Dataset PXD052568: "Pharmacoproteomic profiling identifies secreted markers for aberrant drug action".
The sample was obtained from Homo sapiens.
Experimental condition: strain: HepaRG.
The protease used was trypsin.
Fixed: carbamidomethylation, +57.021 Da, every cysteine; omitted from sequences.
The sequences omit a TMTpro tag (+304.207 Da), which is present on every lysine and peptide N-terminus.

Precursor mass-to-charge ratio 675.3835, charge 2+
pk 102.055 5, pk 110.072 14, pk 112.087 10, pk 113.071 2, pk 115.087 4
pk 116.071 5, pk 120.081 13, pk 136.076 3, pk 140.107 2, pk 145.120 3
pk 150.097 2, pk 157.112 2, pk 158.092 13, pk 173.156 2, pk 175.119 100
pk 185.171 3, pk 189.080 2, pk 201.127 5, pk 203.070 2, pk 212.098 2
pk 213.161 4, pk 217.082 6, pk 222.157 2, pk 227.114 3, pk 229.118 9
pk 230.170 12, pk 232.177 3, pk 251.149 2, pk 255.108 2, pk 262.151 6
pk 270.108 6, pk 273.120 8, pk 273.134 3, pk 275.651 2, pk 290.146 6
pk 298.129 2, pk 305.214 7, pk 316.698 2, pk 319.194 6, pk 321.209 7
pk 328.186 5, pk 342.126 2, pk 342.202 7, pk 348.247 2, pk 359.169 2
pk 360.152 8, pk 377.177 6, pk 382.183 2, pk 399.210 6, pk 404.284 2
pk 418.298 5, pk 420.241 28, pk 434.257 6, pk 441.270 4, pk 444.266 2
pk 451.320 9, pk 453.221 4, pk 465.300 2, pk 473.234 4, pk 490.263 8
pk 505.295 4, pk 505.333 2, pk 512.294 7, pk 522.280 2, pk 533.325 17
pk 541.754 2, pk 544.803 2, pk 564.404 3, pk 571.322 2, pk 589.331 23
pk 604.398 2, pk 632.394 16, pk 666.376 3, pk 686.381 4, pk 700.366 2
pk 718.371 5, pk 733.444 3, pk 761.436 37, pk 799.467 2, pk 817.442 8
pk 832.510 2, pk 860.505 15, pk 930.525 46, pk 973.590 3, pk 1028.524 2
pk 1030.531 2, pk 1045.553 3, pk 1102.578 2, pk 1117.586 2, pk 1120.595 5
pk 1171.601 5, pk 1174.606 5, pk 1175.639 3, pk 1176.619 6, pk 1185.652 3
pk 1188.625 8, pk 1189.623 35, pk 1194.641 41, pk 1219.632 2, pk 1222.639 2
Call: DIVEVLSDR (99%)
Chemical formula: C52[13C]7H101N13[15N]2O20; Calculated mass: 1348.7523 Da; Error: +0.1 ppm; Share of listed intensity explained: 57%; Protein's organism: Homo sapiens; Precursor neutral mass: 1348.752 Da
Interpreted peaks:
m/z 175.119: y1
m/z 290.146: y2
m/z 377.177: y3
m/z 490.263: y4
m/z 589.331: y5
m/z 718.371: y6
m/z 817.442: y7
m/z 930.525: y8
m/z 420.241: b1
m/z 533.325: b2
m/z 632.394: b3
m/z 761.436: b4
m/z 860.505: b5
m/z 973.590: b6
m/z 1175.639: b8
m/z 158.092: y1-NH3
m/z 273.120: y2-NH3
m/z 359.169: y3-H2O
m/z 360.152: y3-NH3
m/z 473.234: y4-NH3
m/z 571.322: y5-H2O
m/z 700.366: y6-H2O
m/z 505.333: a2
m/z 604.398: a3
m/z 733.444: a4
m/z 832.510: a5
m/z 666.376: prec-H2O^2
m/z 213.161: IV internal
m/z 229.118: VE internal
m/z 328.186: VEV internal
m/z 342.202: IVE internal
m/z 441.270: IVEV internal
m/z 102.055: immonium E
m/z 112.087: immonium R-NH3
m/z 305.214: cleaved tag